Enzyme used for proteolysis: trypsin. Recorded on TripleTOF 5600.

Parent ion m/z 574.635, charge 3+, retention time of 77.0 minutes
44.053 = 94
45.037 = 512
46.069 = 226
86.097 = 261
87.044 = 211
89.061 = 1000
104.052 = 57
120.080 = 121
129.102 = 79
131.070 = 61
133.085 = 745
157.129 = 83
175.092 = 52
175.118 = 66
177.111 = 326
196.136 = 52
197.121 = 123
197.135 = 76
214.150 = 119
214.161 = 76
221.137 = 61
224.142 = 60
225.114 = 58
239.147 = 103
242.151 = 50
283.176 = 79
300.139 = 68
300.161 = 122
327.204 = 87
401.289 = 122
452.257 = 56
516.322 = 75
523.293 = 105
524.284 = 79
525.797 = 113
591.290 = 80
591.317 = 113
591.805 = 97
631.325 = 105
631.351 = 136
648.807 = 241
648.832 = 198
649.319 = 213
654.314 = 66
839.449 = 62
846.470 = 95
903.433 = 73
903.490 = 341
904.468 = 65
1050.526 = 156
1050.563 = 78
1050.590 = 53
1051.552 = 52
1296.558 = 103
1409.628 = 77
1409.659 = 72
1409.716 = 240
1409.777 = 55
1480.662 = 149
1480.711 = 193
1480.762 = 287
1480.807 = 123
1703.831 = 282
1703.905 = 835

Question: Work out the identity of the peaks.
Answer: y1 +R (175.118), y3 +II (401.289), y4 +D (516.322), y5 +D (631.351), y7 +SK (846.470), y8 +G (903.490), y8²⁺ (452.257), y9 +F (1050.563), y9²⁺ (525.797), y10²⁺ +M (591.290), y11²⁺ +D (648.807), y12 +L (1409.716), y13 +A (1480.762), b2 +QL (242.151), b2-H2O (224.142), b5-H2O (523.293), b5-NH3 (524.284), b6-H2O (654.314), a2 (214.150), int ALD (300.161), imm. L/I (86.097), imm. M (104.052), imm. F (120.080), y11²⁺+i (649.319), y9+i (1051.552)

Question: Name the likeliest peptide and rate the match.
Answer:
* QLALDMFGSKDDIIR: 99%

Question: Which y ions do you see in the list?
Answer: y1, y3, y4, y5, y7, y8, y9, y10, y11, y12 and y13.

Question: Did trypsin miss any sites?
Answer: 1 skipped, after K10.

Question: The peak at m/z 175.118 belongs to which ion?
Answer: The peak at m/z 175.118 is assigned to y1, which represents the last residue (R), charge 1+.